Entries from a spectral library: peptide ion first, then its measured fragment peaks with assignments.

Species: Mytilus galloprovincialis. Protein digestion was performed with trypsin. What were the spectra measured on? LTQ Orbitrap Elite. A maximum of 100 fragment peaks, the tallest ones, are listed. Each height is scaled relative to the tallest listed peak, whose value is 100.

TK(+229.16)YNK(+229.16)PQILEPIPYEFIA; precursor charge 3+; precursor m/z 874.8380
<p m="100.435" h="2"/>
<p m="103.054" h="3"/>
<p m="115.086" h="3"/>
<p m="120.081" h="46"/> (imm F)
<p m="136.076" h="16"/> (imm Y)
<p m="175.119" h="3"/>
<p m="183.149" h="16"/>
<p m="198.086" h="3"/>
<p m="203.139" h="7"/> (y2)
<p m="211.143" h="5"/>
<p m="213.159" h="2"/>
<p m="216.098" h="2"/>
<p m="226.119" h="8"/>
<p m="230.170" h="35"/> (whole tag)
<p m="231.113" h="4"/>
<p m="233.129" h="84"/>
<p m="233.165" h="7"/>
<p m="248.181" h="3"/>
<p m="249.123" h="6"/>
<p m="253.242" h="19"/>
<p m="253.254" h="42"/>
<p m="255.248" h="20"/>
<p m="255.261" h="22"/>
<p m="257.268" h="23"/>
<p m="259.274" h="23"/>
<p m="261.124" h="54"/>
<p m="261.158" h="3"/>
<p m="261.268" h="25"/>
<p m="277.117" h="6"/>
<p m="293.114" h="9"/>
<p m="301.186" h="3"/>
<p m="314.438" h="2"/>
<p m="315.259" h="2"/>
<p m="323.160" h="4"/>
<p m="339.201" h="6"/> (internal PQI)
<p m="343.254" h="4"/>
<p m="362.171" h="4"/>
<p m="390.166" h="51"/> (internal PYE)
<p m="430.665" h="2"/>
<p m="440.179" h="5"/> (internal YEF)
<p m="446.143" h="2"/>
<p m="448.073" h="2"/>
<p m="452.288" h="4"/> (internal PQIL)
<p m="457.434" h="3"/>
<p m="459.314" h="10"/> (b2)
<p m="509.239" h="8"/>
<p m="512.151" h="2"/>
<p m="533.341" h="5"/>
<p m="537.233" h="12"/> (internal PYEF)
<p m="565.449" h="3"/>
<p m="605.853" h="3"/>
<p m="612.167" h="3"/>
<p m="621.482" h="2"/>
<p m="622.377" h="3"/> (b3)
<p m="635.372" h="3"/> (internal K(+229.16)YN)
<p m="645.898" h="7"/>
<p m="671.396" h="5"/>
<p m="699.397" h="12"/>
<p m="715.945" h="3"/>
<p m="724.946" h="3"/>
<p m="736.413" h="7"/> (b4)
<p m="747.804" h="3"/>
<p m="753.440" h="5"/>
<p m="764.974" h="3"/>
<p m="789.007" h="3"/>
<p m="798.467" h="11"/>
<p m="819.959" h="3"/>
<p m="824.004" h="2"/>
<p m="827.423" h="3"/>
<p m="859.553" h="3"/>
<p m="936.545" h="6"/>
<p m="939.560" h="3"/>
<p m="1002.011" h="3"/>
<p m="1035.485" h="8"/>
<p m="1065.674" h="3"/>
<p m="1093.682" h="37"/> (b5)
<p m="1185.658" h="3"/>
<p m="1186.949" h="3"/>
<p m="1274.740" h="3"/>
<p m="1318.774" h="86"/>
<p m="1335.664" h="5"/>
<p m="1339.541" h="3"/>
<p m="1346.576" h="4"/>
<p m="1403.879" h="31"/> (a8)
<p m="1407.572" h="3"/>
<p m="1429.314" h="3"/>
<p m="1431.873" h="56"/> (b8)
<p m="1461.551" h="3"/>
<p m="1515.851" h="7"/>
<p m="1519.872" h="6"/>
<p m="1544.958" h="60"/> (b9)
<p m="1645.992" h="18"/>
<p m="1674.000" h="100"/> (b10)
<p m="1677.463" h="6"/>
<p m="1771.052" h="30"/> (b11)
<p m="1775.360" h="4"/>
<p m="1884.128" h="17"/> (b12)
<p m="1938.752" h="4"/>
<p m="1944.539" h="5"/>
<p m="1946.373" h="4"/>
Certainty: very strong, 99%

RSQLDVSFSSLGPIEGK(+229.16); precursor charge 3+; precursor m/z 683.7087
<p m="110.071" h="3"/>
<p m="120.080" h="34"/> (imm F)
<p m="136.075" h="2"/>
<p m="143.118" h="3"/>
<p m="155.081" h="26"/> (internal GP)
<p m="157.060" h="2"/>
<p m="173.128" h="4"/> (internal SL-CO)
<p m="173.149" h="2"/>
<p m="175.119" h="3"/>
<p m="183.149" h="39"/> (internal PI-CO)
<p m="186.153" h="2"/>
<p m="187.107" h="3"/> (internal VS)
<p m="188.159" h="2"/>
<p m="199.119" h="3"/>
<p m="201.123" h="3"/> (internal SL)
<p m="207.112" h="8"/> (internal SF-CO)
<p m="211.144" h="10"/> (internal PI)
<p m="227.113" h="3"/> (b2-NH3)
<p m="230.169" h="34"/> (whole tag)
<p m="235.107" h="4"/> (internal SF)
<p m="240.170" h="6"/>
<p m="244.140" h="2"/> (b2)
<p m="248.180" h="2"/>
<p m="251.247" h="22"/>
<p m="253.241" h="51"/>
<p m="255.248" h="24"/>
<p m="255.260" h="29"/>
<p m="258.144" h="2"/> (internal SLG)
<p m="259.261" h="14"/>
<p m="259.274" h="15"/>
<p m="268.165" h="4"/> (internal LGP)
<p m="284.123" h="2"/>
<p m="286.118" h="2"/>
<p m="300.658" h="2"/> (b5++)
<p m="304.128" h="6"/>
<p m="330.270" h="2"/>
<p m="340.185" h="2"/> (internal PIE)
<p m="343.253" h="2"/>
<p m="355.172" h="3"/> (b3-NH3)
<p m="372.198" h="6"/> (b3)
<p m="376.275" h="18"/> (y1)
<p m="384.703" h="2"/> (b7-H2O++)
<p m="386.741" h="2"/> (y5++)
<p m="393.709" h="2"/> (b7++)
<p m="397.207" h="3"/> (internal GPIE)
<p m="431.187" h="2"/>
<p m="433.185" h="5"/>
<p m="433.296" h="79"/> (y2)
<p m="440.261" h="2"/>
<p m="457.288" h="6"/> (a4)
<p m="468.254" h="1"/> (b4-NH3)
<p m="485.260" h="3"/>
<p m="485.281" h="9"/> (b4)
<p m="502.307" h="3"/>
<p m="511.297" h="3"/>
<p m="528.325" h="4"/>
<p m="531.297" h="2"/>
<p m="544.327" h="12"/> (y3-H2O)
<p m="562.339" h="100"/> (y3)
<p m="571.362" h="2"/>
<p m="583.281" h="21"/> (b5-NH3)
<p m="600.308" h="70"/> (b5)
<p m="616.351" h="1"/>
<p m="651.399" h="2"/>
<p m="671.379" h="2"/> (a6)
<p m="675.422" h="38"/> (y4)
<p m="685.402" h="2"/>
<p m="699.377" h="23"/> (b6)
<p m="758.414" h="8"/> (a7)
<p m="768.398" h="28"/> (b7-H2O)
<p m="772.474" h="39"/> (y5)
<p m="786.408" h="35"/> (b7)
<p m="829.496" h="30"/> (y6)
<p m="888.455" h="4"/>
<p m="905.483" h="15"/> (a8)
<p m="933.477" h="10"/> (b8)
<p m="975.494" h="2"/>
<p m="992.512" h="10"/> (a9)
<p m="1002.495" h="13"/> (b9-H2O)
<p m="1020.508" h="8"/> (b9)
<p m="1031.510" h="2"/>
<p m="1049.533" h="1"/>
<p m="1061.536" h="3"/>
<p m="1062.525" h="8"/>
<p m="1071.515" h="3"/>
<p m="1072.503" h="2"/>
<p m="1077.524" h="2"/>
<p m="1079.544" h="27"/> (a10)
<p m="1089.527" h="21"/> (b10-H2O)
<p m="1091.523" h="2"/>
<p m="1107.537" h="19"/> (b10)
<p m="1174.603" h="4"/>
<p m="1192.628" h="32"/> (a11)
<p m="1220.627" h="6"/> (b11)
<p m="1233.643" h="2"/>
<p m="1249.652" h="17"/> (a12)
<p m="1251.646" h="2"/>
<p m="1277.645" h="15"/> (b12)
<p m="1638.980" h="2"/>
<p m="1824.860" h="1"/>
Certainty: very strong, 99%

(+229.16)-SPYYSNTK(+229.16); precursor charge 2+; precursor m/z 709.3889
<p m="110.071" h="1"/>
<p m="136.076" h="9"/> (imm Y)
<p m="173.149" h="5"/>
<p m="175.083" h="1"/>
<p m="175.156" h="5"/>
<p m="178.134" h="1"/>
<p m="183.149" h="1"/>
<p m="186.153" h="7"/>
<p m="188.159" h="12"/>
<p m="229.167" h="2"/>
<p m="230.170" h="100"/> (whole tag)
<p m="233.128" h="16"/>
<p m="248.180" h="3"/>
<p m="251.247" h="61"/>
<p m="255.248" h="54"/>
<p m="255.261" h="58"/>
<p m="257.255" h="69"/>
<p m="259.262" h="57"/>
<p m="259.274" h="62"/>
<p m="261.123" h="10"/>
<p m="273.212" h="2"/>
<p m="274.129" h="1"/>
<p m="287.191" h="6"/>
<p m="288.203" h="1"/>
<p m="289.207" h="31"/> (a1)
<p m="299.138" h="2"/>
<p m="311.237" h="2"/>
<p m="315.251" h="1"/>
<p m="317.202" h="33"/> (b1)
<p m="324.639" h="1"/>
<p m="330.144" h="1"/>
<p m="330.270" h="2"/>
<p m="351.312" h="6"/>
<p m="352.253" h="2"/>
<p m="376.275" h="13"/> (y1)
<p m="384.243" h="4"/>
<p m="407.288" h="1"/>
<p m="424.185" h="3"/> (internal PYY)
<p m="431.896" h="1"/>
<p m="445.759" h="1"/>
<p m="466.187" h="1"/>
<p m="477.323" h="10"/> (y2)
<p m="483.721" h="1"/>
<p m="487.407" h="1"/>
<p m="493.205" h="3"/>
<p m="502.964" h="1"/>
<p m="511.216" h="2"/> (internal PYYS)
<p m="518.029" h="1"/>
<p m="521.269" h="2"/>
<p m="539.212" h="1"/>
<p m="545.869" h="1"/>
<p m="546.787" h="1"/>
<p m="549.321" h="11"/> (a3)
<p m="574.337" h="2"/> (y3-NH3)
<p m="577.318" h="15"/> (b3)
<p m="585.833" h="2"/>
<p m="591.364" h="6"/> (y3)
<p m="604.712" h="1"/>
<p m="606.307" h="2"/>
<p m="608.908" h="1"/>
<p m="619.418" h="1"/>
<p m="660.383" h="2"/> (y4-H2O)
<p m="678.397" h="19"/> (y4)
<p m="712.386" h="7"/> (a4)
<p m="740.377" h="4"/> (b4)
<p m="799.411" h="3"/>
<p m="827.407" h="3"/> (b5)
<p m="841.458" h="14"/> (y5)
<p m="863.978" h="1"/>
<p m="911.744" h="2"/>
<p m="940.443" h="3"/>
<p m="974.521" h="1"/>
<p m="1004.526" h="5"/> (y6)
<p m="1060.500" h="2"/>
<p m="1084.545" h="2"/> (y7-NH3)
<p m="1101.576" h="11"/> (y7)
<p m="1102.564" h="4"/>
<p m="1103.617" h="2"/>
<p m="1115.571" h="2"/>
<p m="1166.549" h="2"/>
<p m="1188.590" h="3"/>
<p m="1200.215" h="2"/>
<p m="1243.606" h="3"/>
<p m="1259.627" h="3"/>
<p m="1260.643" h="8"/>
<p m="1261.621" h="11"/>
<p m="1283.564" h="2"/>
<p m="1313.032" h="2"/>
<p m="1403.141" h="2"/>
<p m="1417.764" h="6"/> (p)
Certainty: very strong, 99%

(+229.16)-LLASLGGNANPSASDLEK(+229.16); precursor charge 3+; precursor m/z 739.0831
<p m="110.071" h="9"/>
<p m="120.081" h="7"/>
<p m="133.043" h="4"/>
<p m="136.075" h="8"/>
<p m="141.066" h="3"/>
<p m="157.133" h="3"/>
<p m="158.092" h="3"/>
<p m="167.081" h="6"/>
<p m="169.060" h="4"/>
<p m="175.118" h="3"/>
<p m="176.159" h="4"/>
<p m="188.160" h="7"/>
<p m="204.268" h="4"/>
<p m="206.139" h="4"/>
<p m="228.134" h="4"/> (internal LGG)
<p m="229.093" h="6"/> (internal GGN)
<p m="230.170" h="95"/> (whole tag)
<p m="246.938" h="4"/>
<p m="248.180" h="9"/>
<p m="250.985" h="3"/>
<p m="253.241" h="40"/>
<p m="253.254" h="100"/>
<p m="255.261" h="46"/>
<p m="257.255" h="54"/>
<p m="259.262" h="51"/>
<p m="259.274" h="51"/>
<p m="261.268" h="63"/>
<p m="262.559" h="3"/>
<p m="301.243" h="18"/>
<p m="313.186" h="5"/>
<p m="315.260" h="12"/> (a1)
<p m="315.904" h="4"/>
<p m="317.175" h="5"/>
<p m="329.238" h="15"/>
<p m="333.085" h="4"/>
<p m="343.254" h="20"/> (b1)
<p m="352.123" h="4"/>
<p m="376.275" h="39"/> (y1)
<p m="387.788" h="3"/>
<p m="422.404" h="4"/>
<p m="456.337" h="18"/> (b2)
<p m="476.305" h="6"/>
<p m="505.318" h="19"/> (y2)
<p m="516.332" h="3"/>
<p m="527.214" h="3"/>
<p m="527.375" h="18"/> (b3)
<p m="540.606" h="3"/>
<p m="544.328" h="10"/>
<p m="559.327" h="7"/>
<p m="569.840" h="4"/>
<p m="596.395" h="15"/> (b4-H2O)
<p m="614.407" h="43"/> (b4)
<p m="618.401" h="16"/> (y3)
<p m="622.199" h="4"/>
<p m="631.105" h="4"/>
<p m="661.747" h="4"/>
<p m="689.117" h="4"/>
<p m="698.578" h="4"/>
<p m="699.493" h="6"/> (a5)
<p m="709.476" h="6"/> (b5-H2O)
<p m="727.489" h="22"/> (b5)
<p m="733.428" h="9"/> (y4)
<p m="735.561" h="4"/>
<p m="779.637" h="4"/>
<p m="784.508" h="11"/> (b6)
<p m="799.687" h="4"/>
<p m="820.458" h="14"/> (y5)
<p m="841.534" h="29"/> (b7)
<p m="843.865" h="4"/>
<p m="863.230" h="4"/>
<p m="876.400" h="5"/>
<p m="891.495" h="12"/> (y6)
<p m="927.582" h="10"/> (a8)
<p m="934.492" h="4"/>
<p m="955.579" h="19"/> (b8)
<p m="978.523" h="10"/> (y7)
<p m="1001.554" h="8"/>
<p m="1026.602" h="7"/> (b9)
<p m="1071.312" h="4"/>
<p m="1072.451" h="5"/>
<p m="1073.177" h="4"/>
<p m="1075.575" h="11"/> (y8)
<p m="1082.625" h="4"/>
<p m="1106.941" h="5"/>
<p m="1194.776" h="4"/>
<p m="1223.395" h="5"/>
<p m="1225.756" h="5"/>
<p m="1257.850" h="5"/>
<p m="1259.551" h="7"/>
<p m="1278.835" h="4"/>
<p m="1280.370" h="5"/>
<p m="1296.632" h="5"/>
<p m="1319.750" h="4"/>
<p m="1322.752" h="9"/>
<p m="1368.704" h="5"/>
<p m="1417.646" h="5"/>
<p m="1460.067" h="6"/>
<p m="1492.487" h="5"/>
<p m="1518.075" h="5"/>
<p m="1837.810" h="5"/>
Certainty: very strong, 99%

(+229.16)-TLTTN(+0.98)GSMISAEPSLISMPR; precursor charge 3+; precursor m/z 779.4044
<p m="102.054" h="5"/> (imm E)
<p m="104.053" h="7"/> (imm M)
<p m="112.087" h="7"/> (imm R-NH3)
<p m="136.076" h="4"/>
<p m="158.092" h="5"/> (y1-NH3)
<p m="159.077" h="5"/>
<p m="167.082" h="6"/>
<p m="173.092" h="5"/>
<p m="175.119" h="64"/> (y1)
<p m="186.153" h="5"/>
<p m="188.160" h="8"/>
<p m="199.180" h="4"/>
<p m="201.087" h="7"/>
<p m="215.139" h="5"/>
<p m="227.176" h="12"/>
<p m="230.170" h="58"/> (whole tag)
<p m="243.133" h="10"/>
<p m="253.241" h="48"/>
<p m="253.254" h="70"/>
<p m="255.145" h="11"/> (y2-NH3)
<p m="255.260" h="36"/>
<p m="257.267" h="48"/>
<p m="259.197" h="9"/>
<p m="259.261" h="50"/>
<p m="261.268" h="63"/>
<p m="269.125" h="5"/>
<p m="272.172" h="10"/> (y2)
<p m="280.165" h="7"/>
<p m="280.757" h="4"/>
<p m="287.134" h="11"/>
<p m="287.191" h="16"/>
<p m="298.176" h="7"/>
<p m="300.156" h="6"/>
<p m="314.170" h="7"/>
<p m="314.207" h="5"/>
<p m="331.218" h="9"/> (b1)
<p m="376.275" h="9"/>
<p m="401.234" h="6"/>
<p m="444.301" h="9"/> (b2)
<p m="460.270" h="19"/>
<p m="471.255" h="5"/>
<p m="488.278" h="36"/>
<p m="490.242" h="8"/> (y4)
<p m="502.810" h="5"/>
<p m="540.340" h="4"/>
<p m="545.349" h="9"/> (b3)
<p m="573.356" h="18"/>
<p m="601.350" h="55"/>
<p m="603.325" h="4"/> (y5)
<p m="641.404" h="4"/>
<p m="643.297" h="4"/>
<p m="646.396" h="9"/> (b4)
<p m="686.436" h="7"/>
<p m="714.432" h="76"/>
<p m="716.409" h="7"/> (y6)
<p m="730.408" h="6"/>
<p m="761.422" h="13"/> (b5)
<p m="773.223" h="4"/>
<p m="799.520" h="4"/>
<p m="803.441" h="5"/> (y7)
<p m="803.512" h="5"/>
<p m="818.442" h="18"/> (b6)
<p m="827.518" h="68"/>
<p m="843.490" h="12"/>
<p m="877.484" h="11"/> (a7)
<p m="887.465" h="11"/> (b7-H2O)
<p m="899.621" h="4"/>
<p m="900.494" h="61"/> (y8)
<p m="905.475" h="41"/> (b7)
<p m="940.599" h="14"/>
<p m="953.563" h="6"/>
<p m="956.572" h="23"/>
<p m="972.027" h="5"/>
<p m="1001.419" h="6"/>
<p m="1008.517" h="8"/> (a8)
<p m="1019.496" h="5"/> (b8-NH3)
<p m="1036.510" h="19"/> (b8)
<p m="1060.760" h="4"/>
<p m="1069.645" h="45"/>
<p m="1093.568" h="5"/>
<p m="1100.565" h="8"/> (y10)
<p m="1102.695" h="5"/>
<p m="1150.589" h="6"/>
<p m="1156.683" h="10"/>
<p m="1187.591" h="14"/>
<p m="1327.745" h="9"/>
<p m="1362.785" h="6"/>
<p m="1381.767" h="6"/>
<p m="1382.749" h="10"/>
<p m="1398.792" h="33"/>
<p m="1399.788" h="100"/>
<p m="1401.797" h="74"/>
<p m="1404.793" h="9"/>
<p m="1430.801" h="8"/>
<p m="1438.712" h="9"/>
<p m="1464.285" h="7"/>
<p m="1547.939" h="6"/>
<p m="1556.916" h="74"/>
<p m="1710.189" h="9"/>
<p m="1833.999" h="7"/>
Certainty: very strong, 99%